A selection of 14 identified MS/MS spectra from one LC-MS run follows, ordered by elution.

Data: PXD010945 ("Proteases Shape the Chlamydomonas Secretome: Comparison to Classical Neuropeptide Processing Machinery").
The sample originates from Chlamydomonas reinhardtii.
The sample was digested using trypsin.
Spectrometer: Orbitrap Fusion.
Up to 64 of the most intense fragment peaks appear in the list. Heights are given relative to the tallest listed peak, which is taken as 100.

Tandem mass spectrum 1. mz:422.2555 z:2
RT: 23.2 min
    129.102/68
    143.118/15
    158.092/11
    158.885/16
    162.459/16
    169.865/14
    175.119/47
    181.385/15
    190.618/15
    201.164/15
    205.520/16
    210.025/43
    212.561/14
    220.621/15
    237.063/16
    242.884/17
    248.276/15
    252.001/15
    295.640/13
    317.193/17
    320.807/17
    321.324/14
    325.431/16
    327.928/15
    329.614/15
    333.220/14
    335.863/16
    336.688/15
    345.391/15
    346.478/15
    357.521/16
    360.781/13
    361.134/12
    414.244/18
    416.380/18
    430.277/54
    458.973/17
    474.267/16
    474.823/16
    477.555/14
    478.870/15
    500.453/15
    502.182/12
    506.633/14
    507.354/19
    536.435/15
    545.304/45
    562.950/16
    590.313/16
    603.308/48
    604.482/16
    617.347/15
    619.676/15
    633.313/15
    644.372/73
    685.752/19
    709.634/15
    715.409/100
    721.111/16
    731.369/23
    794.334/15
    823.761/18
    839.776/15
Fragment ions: y1-NH3 158.092 | y1 175.119 | y3 317.193 | y4 430.277 | y5 545.304 | y6 644.372 | y7 715.409
Best candidate: KAVDIAAR
Estimated confidence: 0.99
Elemental formula: C36H66N12O11
Error: -1.1 ppm
Protein match: AAA+ ATPase domain-containing protein (CHLRE_17g747247v5, A0A2K3CS49)
Taxon: Chlamydomonas reinhardtii

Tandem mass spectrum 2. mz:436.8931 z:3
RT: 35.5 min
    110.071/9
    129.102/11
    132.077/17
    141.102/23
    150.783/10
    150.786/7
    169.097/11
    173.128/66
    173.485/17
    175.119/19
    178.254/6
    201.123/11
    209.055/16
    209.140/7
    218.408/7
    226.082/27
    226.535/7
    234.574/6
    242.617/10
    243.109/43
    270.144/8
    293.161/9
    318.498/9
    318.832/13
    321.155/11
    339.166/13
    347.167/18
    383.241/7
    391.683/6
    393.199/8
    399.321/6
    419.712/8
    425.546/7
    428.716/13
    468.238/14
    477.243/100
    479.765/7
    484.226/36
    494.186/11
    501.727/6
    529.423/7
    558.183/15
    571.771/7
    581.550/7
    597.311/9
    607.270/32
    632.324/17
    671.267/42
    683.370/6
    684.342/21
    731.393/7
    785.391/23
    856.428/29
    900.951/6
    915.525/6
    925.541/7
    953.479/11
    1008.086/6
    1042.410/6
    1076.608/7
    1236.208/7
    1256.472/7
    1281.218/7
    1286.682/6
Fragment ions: imm. H 110.071 | internal PA-CO 141.102 | internal PA 169.097 | internal SI-CO 173.128 | y1 175.119 | internal SI 201.123 | b2-NH3 226.082 | y4^2 242.617 | b2 243.109 | internal PAT 270.144 | y9^3 318.498 | b3-NH3 339.166 | y3 347.167 | y7^2 393.199 | y8-H2O^2 419.712 | y8^2 428.716 | y9-H2O^2 468.238 | y9^2 477.243 | y4 484.226 | y5 597.311 | y6 684.342 | y7 785.391 | y8 856.428 | y9 953.479
Best candidate: NQLPATSIHGDR
Estimated confidence: 0.99
Elemental formula: C54H89N19O19
Error: -0.6 ppm
Protein match: RNA helicase (CHLRE_10g427700v5, A0A2K3D9L7)
Taxon: Chlamydomonas reinhardtii

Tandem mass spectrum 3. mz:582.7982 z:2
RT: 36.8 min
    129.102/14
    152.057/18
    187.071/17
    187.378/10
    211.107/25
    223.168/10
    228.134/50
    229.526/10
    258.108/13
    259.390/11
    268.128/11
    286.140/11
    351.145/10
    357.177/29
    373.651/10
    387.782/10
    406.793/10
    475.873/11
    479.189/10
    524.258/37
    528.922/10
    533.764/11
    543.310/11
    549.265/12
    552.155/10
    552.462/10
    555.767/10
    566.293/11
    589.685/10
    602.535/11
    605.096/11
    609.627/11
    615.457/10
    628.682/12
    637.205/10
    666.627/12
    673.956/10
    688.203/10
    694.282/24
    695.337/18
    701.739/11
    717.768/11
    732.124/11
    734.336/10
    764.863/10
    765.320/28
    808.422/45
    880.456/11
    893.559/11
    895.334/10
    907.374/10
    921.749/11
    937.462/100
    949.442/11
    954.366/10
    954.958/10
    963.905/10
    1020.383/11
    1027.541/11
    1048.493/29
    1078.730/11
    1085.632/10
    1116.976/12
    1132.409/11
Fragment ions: y1-H2O 129.102 | b2-NH3 211.107 | b2 228.134 | b3 357.177 | y8-H2O^2 524.258 | y4-NH3 549.265 | y4 566.293 | y5 695.337 | y6 808.422 | y7 937.462 | y8-NH3 1048.493
Best candidate: VQELEQQYK
Estimated confidence: 0.99
Elemental formula: C51H81N13O18
Error: -0.3 ppm

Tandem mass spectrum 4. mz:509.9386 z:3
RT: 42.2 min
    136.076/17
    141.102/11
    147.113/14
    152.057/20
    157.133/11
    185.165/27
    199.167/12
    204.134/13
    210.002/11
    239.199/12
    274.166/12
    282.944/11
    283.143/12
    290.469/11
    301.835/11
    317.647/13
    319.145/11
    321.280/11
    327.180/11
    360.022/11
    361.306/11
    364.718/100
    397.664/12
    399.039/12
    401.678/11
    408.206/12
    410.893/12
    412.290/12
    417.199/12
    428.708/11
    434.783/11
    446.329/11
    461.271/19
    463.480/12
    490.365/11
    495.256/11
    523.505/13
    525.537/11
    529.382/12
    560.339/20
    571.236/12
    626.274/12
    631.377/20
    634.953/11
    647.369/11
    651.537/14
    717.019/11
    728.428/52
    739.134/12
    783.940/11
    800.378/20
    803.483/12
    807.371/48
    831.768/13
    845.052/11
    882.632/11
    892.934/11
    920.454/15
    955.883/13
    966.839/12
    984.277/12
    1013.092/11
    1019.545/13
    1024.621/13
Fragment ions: y1 147.113 | y8^2 364.718 | y5 461.271 | y6 560.339 | y7 631.377 | y8 728.428 | b8 800.378
Best candidate: LDKGAEGEPAVSGGLK
Estimated confidence: 0.90
Elemental formula: C65H110N18O24
Error: -0.0 ppm
Protein match: Uncharacterized protein (CHLRE_09g396438v5, A0A2K3DEL6)
Taxon: Chlamydomonas reinhardtii

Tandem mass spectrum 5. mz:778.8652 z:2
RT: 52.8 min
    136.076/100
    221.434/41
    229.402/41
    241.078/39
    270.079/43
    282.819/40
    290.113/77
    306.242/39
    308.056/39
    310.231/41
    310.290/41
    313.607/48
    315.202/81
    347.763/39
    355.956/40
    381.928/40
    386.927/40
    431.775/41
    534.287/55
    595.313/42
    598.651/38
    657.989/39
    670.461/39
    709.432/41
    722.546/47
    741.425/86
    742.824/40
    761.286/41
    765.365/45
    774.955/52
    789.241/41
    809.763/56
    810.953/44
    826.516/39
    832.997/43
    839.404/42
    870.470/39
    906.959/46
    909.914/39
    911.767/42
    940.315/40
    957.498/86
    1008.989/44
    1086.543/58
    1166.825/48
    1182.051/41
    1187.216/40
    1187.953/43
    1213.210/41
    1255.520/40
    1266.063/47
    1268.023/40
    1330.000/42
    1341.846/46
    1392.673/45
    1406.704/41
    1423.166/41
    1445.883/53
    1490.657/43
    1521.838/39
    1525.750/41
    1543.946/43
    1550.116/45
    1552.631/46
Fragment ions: imm. Y 136.076 | b3-H2O 290.113 | y3 315.202 | y8 741.425 | y9 870.470 | y10 957.498 | y11 1086.543
Best candidate: GSYYESEGIAANPAK
Estimated confidence: 0.90
Elemental formula: C68H101N17O25
Error: +0.3 ppm
Protein match: Hydroxyproline-rich cell wall protein (CHLRE_16g693600v5, A0A2K3CSD7)
Taxon: Chlamydomonas reinhardtii

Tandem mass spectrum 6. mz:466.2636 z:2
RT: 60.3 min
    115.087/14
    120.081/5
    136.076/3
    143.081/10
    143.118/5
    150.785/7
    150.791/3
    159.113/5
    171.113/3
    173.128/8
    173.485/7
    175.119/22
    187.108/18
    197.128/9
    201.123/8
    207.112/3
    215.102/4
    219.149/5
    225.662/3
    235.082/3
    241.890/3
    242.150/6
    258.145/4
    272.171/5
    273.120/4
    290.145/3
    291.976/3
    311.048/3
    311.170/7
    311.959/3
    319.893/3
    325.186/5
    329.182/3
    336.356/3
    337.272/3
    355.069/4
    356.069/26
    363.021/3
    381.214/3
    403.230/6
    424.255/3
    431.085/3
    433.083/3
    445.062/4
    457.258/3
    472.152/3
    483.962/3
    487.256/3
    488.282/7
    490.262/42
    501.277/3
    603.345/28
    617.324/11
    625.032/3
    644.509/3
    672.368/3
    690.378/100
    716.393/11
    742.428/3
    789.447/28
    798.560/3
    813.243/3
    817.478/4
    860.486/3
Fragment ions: a2 115.087 | b2 143.081 | internal AV-CO 143.118 | internal VS-CO 159.113 | internal AV 171.113 | internal SL-CO 173.128 | y1 175.119 | internal VS 187.108 | internal SL 201.123 | b3 242.150 | internal AVS 258.145 | y2-NH3 273.120 | y2 290.145 | b4-H2O 311.170 | b4 329.182 | y3 403.230 | b5-H2O 424.255 | p-H2O^2 457.258 | y4 490.262 | y5 603.345 | y6-H2O 672.368 | y6 690.378 | y7 789.447 | y8 860.486
Best candidate: AAVSLSLDR
Estimated confidence: 0.99
Elemental formula: C39H70N12O14
Error: -0.9 ppm
Protein match: MI domain-containing protein (CHLRE_09g415800v5, A0A2K3DG12)
Taxon: Chlamydomonas reinhardtii

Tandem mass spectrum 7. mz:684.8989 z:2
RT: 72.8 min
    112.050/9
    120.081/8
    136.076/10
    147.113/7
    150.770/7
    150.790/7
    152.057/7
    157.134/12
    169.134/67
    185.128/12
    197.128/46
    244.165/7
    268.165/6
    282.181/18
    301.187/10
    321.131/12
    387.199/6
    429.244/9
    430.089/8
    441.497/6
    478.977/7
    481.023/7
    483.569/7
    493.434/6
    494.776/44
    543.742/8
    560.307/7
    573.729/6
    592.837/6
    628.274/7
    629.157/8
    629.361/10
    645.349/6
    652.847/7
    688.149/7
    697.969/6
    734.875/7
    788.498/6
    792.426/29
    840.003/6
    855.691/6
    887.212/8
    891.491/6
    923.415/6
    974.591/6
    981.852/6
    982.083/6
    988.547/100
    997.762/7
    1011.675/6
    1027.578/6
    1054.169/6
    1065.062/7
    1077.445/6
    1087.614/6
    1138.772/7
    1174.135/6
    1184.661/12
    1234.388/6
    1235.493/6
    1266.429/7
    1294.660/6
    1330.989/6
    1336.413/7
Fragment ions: imm. Y 136.076 | y1 147.113 | a2 157.134 | b2 185.128 | y2 244.165 | internal APV 268.165 | b3 282.181 | y4 429.244 | y9^2 494.776 | internal PVYTV 560.307 | y11^2 592.837 | y6 629.361 | y7 792.426 | y8 891.491 | y9 988.547 | y10 1087.614 | y11 1184.661
Best candidate: LAPVPVYTVANPK
Estimated confidence: 0.99
Elemental formula: C65H105N15O17
Error: +1.4 ppm
Protein match: Uncharacterized protein (CHLRE_14g625750v5, A0A2K3CYB4)
Taxon: Chlamydomonas reinhardtii

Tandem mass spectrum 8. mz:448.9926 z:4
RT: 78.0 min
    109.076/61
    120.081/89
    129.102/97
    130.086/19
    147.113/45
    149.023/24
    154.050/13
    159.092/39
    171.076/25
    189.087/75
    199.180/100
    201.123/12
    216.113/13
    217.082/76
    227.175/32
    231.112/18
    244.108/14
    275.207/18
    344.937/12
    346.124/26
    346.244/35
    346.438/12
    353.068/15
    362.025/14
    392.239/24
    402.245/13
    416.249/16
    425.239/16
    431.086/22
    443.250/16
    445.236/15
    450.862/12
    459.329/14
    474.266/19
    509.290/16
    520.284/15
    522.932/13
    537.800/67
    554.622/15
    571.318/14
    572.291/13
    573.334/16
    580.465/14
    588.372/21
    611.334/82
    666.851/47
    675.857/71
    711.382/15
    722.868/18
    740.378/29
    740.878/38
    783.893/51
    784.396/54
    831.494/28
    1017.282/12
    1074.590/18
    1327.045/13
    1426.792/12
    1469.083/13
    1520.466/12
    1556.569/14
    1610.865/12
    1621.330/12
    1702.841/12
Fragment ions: imm. F 120.081 | y1-H2O 129.102 | y1-NH3 130.086 | y1 147.113 | imm. W 159.092 | internal SE-CO 189.087 | a2 199.180 | internal LS 201.123 | internal GW-CO 216.113 | internal SE 217.082 | b2 227.175 | internal GW 244.108 | y2 275.207 | internal SEE 346.124 | y3 346.244 | y7^2 416.249 | b4-H2O 425.239 | b4 443.250 | y4 459.329 | y8^2 509.290 | y13^3 522.932 | y9^2 537.800 | b5 572.291 | y5 588.372 | y10^2 611.334 | y11-H2O^2 666.851 | y11^2 675.857 | y12^2 740.378 | y12^2 M+1 740.878 | y13^2 783.893 | y13^2 M+1 784.396 | y7 831.494 | y9 1074.590
Best candidate: ILSEEFGWDKEIAKK
Estimated confidence: 0.99
Elemental formula: C83H129N19O25
Error: +0.3 ppm
Protein match: Elongation factor Tu, chloroplastic (CHLRE_12g516200v5, A8JHX9)
Taxon: Chlamydomonas reinhardtii

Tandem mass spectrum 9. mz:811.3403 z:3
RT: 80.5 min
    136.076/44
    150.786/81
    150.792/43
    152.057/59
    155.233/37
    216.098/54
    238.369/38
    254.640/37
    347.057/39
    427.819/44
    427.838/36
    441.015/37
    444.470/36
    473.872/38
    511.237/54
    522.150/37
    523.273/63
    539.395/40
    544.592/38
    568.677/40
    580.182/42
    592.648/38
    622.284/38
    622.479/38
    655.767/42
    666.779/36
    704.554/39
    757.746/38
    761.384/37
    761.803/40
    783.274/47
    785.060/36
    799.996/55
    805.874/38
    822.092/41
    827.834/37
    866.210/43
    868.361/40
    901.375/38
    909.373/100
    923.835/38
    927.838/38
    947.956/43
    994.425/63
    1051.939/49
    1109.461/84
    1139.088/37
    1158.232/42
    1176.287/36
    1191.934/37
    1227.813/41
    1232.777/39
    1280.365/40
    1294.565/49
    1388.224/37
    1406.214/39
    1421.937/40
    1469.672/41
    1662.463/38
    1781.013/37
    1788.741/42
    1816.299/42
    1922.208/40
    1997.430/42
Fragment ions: imm. Y 136.076 | b2 216.098 | y9^2 511.237 | y5 523.273 | y16^2 909.373 | y18^2 994.425 | y19^2 1051.939 | y12 1294.565
Best candidate: NTNDGINM[+15.9949]FDGTDGMYFHGGPR
Estimated confidence: 0.90
Elemental formula: C102H146N30O36S2
Error: +1.4 ppm
Protein match: 1,4-alpha-glucan branching enzyme (CHLRE_10g444700v5, A0A2K3DAR1)
Taxon: Chlamydomonas reinhardtii

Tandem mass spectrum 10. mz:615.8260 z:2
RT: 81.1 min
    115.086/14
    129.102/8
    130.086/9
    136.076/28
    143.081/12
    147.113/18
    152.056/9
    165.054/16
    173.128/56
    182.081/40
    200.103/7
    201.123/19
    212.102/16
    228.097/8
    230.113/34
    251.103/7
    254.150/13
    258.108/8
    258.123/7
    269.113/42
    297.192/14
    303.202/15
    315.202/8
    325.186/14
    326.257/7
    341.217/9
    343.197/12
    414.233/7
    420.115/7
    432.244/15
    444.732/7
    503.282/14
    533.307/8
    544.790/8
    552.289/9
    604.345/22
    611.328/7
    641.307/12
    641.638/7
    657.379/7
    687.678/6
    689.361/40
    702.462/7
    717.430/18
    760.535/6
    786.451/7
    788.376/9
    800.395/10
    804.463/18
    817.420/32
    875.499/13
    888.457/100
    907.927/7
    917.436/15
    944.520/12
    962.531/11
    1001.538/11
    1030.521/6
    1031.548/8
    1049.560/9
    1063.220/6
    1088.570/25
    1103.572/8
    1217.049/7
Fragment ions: a2 115.086 | y1-H2O 129.102 | y1-NH3 130.086 | b2 143.081 | y1 147.113 | internal SI-CO 173.128 | internal AQ 200.103 | internal SI 201.123 | b3-H2O 212.102 | b3 230.113 | internal AEG 258.108 | internal WA 258.123 | y3 303.202 | a4 315.202 | b4-H2O 325.186 | b4 343.197 | b5 414.233 | y4 432.244 | y8^2 444.732 | y5 503.282 | y10^2 544.790 | y6 689.361 | y7-NH3 800.395 | y7 817.420 | y8 888.457 | y9 1001.538 | y10 1088.570
Best candidate: AASIAQWAEGVK
Estimated confidence: 0.99
Elemental formula: C55H87N15O17
Error: -2.4 ppm
Protein match: Uncharacterized protein (CHLRE_12g549852v5, A0A2K3D735)
Taxon: Chlamydomonas reinhardtii

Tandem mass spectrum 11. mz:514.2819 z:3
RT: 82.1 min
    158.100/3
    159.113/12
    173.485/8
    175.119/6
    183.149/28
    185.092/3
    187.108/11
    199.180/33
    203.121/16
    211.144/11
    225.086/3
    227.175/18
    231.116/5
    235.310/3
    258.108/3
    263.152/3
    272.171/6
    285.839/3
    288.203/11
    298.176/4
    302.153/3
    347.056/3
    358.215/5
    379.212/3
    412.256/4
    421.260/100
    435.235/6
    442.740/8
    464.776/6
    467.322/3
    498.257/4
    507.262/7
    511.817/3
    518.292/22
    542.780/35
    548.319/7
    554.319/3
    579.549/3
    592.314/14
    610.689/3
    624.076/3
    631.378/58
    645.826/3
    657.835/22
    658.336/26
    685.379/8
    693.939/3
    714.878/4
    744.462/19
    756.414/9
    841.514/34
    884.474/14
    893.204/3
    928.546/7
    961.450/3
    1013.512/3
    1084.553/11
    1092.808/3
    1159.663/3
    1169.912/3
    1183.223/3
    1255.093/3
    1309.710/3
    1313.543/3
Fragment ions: y1 175.119 | a2 199.180 | b2 227.175 | internal AEG 258.108 | y2 272.171 | internal MVA 302.153 | b3 358.215 | y3 435.235 | y8^2 442.740 | y9-H2O^2 498.257 | y9^2 507.262 | y10^2 542.780 | y4 548.319 | y11^2 592.314 | y12^2 657.835 | y12^2 M+1 658.336 | y5 685.379 | y6 756.414 | y8 884.474 | y9 1013.512 | y10 1084.553
Best candidate: LLMVAEGAAHIYPR
Estimated confidence: 0.99
Elemental formula: C70H113N19O18S
Error: +0.5 ppm
Protein match: 3'(2'),5'-bisphosphate nucleotidase 1 (CHLRE_08g376100v5, A0A2K3DHQ7)
Taxon: Chlamydomonas reinhardtii

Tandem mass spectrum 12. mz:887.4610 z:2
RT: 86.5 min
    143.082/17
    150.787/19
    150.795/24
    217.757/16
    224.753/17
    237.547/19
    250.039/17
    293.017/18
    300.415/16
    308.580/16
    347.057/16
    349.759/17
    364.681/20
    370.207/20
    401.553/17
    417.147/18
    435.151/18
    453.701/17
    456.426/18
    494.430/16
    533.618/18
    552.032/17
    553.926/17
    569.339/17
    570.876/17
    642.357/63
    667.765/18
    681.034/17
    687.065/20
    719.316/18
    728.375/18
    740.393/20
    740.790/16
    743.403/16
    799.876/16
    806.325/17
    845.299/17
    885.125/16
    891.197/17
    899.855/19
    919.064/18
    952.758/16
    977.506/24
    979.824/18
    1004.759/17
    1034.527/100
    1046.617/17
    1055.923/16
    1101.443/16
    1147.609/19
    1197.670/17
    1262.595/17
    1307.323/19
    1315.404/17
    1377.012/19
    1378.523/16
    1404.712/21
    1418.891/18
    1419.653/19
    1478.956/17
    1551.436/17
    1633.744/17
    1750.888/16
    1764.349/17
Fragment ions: b2 143.082 | b4 370.207 | y5 642.357 | b7 740.393 | y6 743.403 | y8 977.506 | y9 1034.527 | y10 1147.609 | y12 1404.712
Best candidate: AAQVEQLGSFTPEQLR
Estimated confidence: 0.90
Elemental formula: C77H124N22O26
Error: +1.0 ppm
Protein match: Phosphodiesterase (CHLRE_07g342350v5, A0A2K3DKM3)
Taxon: Chlamydomonas reinhardtii

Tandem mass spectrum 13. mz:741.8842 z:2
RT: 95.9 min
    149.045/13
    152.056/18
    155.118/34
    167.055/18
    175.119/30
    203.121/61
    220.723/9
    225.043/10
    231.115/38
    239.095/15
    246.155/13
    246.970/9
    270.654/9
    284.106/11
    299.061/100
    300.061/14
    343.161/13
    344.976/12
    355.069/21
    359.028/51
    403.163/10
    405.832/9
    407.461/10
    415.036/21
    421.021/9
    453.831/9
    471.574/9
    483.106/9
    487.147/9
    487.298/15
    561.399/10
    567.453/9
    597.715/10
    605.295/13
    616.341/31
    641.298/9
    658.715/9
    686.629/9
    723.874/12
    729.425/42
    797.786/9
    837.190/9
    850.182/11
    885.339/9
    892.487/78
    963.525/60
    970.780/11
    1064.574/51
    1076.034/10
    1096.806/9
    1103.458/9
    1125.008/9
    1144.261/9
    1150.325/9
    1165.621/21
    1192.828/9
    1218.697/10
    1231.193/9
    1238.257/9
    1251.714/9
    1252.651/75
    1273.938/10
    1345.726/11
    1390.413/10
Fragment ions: y1 175.119 | a2 203.121 | b2 231.115 | y2 246.155 | y4 487.298 | y5 616.341 | y6 729.425 | y7 892.487 | y8 963.525 | y9 1064.574 | y10 1165.621 | y11 1252.651
Best candidate: VMSTTAYLEQLAR
Estimated confidence: 0.99
Elemental formula: C64H107N17O21S
Error: -0.7 ppm
Protein match: TOG domain-containing protein (CHLRE_14g633750v5, A0A2K3CZ10)
Taxon: Chlamydomonas reinhardtii

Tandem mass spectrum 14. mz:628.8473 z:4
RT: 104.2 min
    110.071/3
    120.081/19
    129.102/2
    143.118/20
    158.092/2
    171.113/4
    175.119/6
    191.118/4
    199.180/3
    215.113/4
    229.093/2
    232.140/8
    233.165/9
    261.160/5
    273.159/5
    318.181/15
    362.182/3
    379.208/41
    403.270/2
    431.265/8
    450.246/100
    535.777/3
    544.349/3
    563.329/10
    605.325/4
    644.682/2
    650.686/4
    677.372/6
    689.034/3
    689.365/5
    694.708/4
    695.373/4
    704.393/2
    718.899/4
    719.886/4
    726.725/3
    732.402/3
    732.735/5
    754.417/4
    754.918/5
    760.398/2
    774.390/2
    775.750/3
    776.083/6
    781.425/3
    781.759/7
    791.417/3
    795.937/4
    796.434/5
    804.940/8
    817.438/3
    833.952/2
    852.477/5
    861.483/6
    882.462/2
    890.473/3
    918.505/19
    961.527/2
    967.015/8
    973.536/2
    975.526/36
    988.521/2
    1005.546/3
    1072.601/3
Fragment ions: imm. H 110.071 | imm. F 120.081 | a2 143.118 | y1-NH3 158.092 | b2 171.113 | y1 175.119 | y2-NH3 215.113 | internal NN 229.093 | y2 232.140 | internal LF-CO 233.165 | internal LF 261.160 | b3 318.181 | y3-NH3 362.182 | y3 379.208 | a4 403.270 | b4 431.265 | y4 450.246 | b5 544.349 | y5 563.329 | b18^3 650.686 | y6 677.372 | y19^3 694.708 | b13^2 718.899 | y20^3 732.402 | y20^3 M+1 732.735 | b14^2 754.417 | b14^2 M+1 754.918 | y7-NH3 774.390 | y21^3 781.425 | y21^3 M+1 781.759 | y7 791.417 | b15-H2O^2 795.937 | b15-NH3^2 796.434 | b15^2 804.940 | b16-H2O^2 852.477 | b16^2 861.483 | b17^2 918.505 | b18-NH3^2 967.015 | b9 973.536 | b18^2 975.526 | y9-NH3 988.521 | y9 1005.546 | b10 1072.601
Best candidate: GLFIIDKEGVVQHATINNLAFGR
Estimated confidence: 0.99
Elemental formula: C114H182N32O32
Error: +0.1 ppm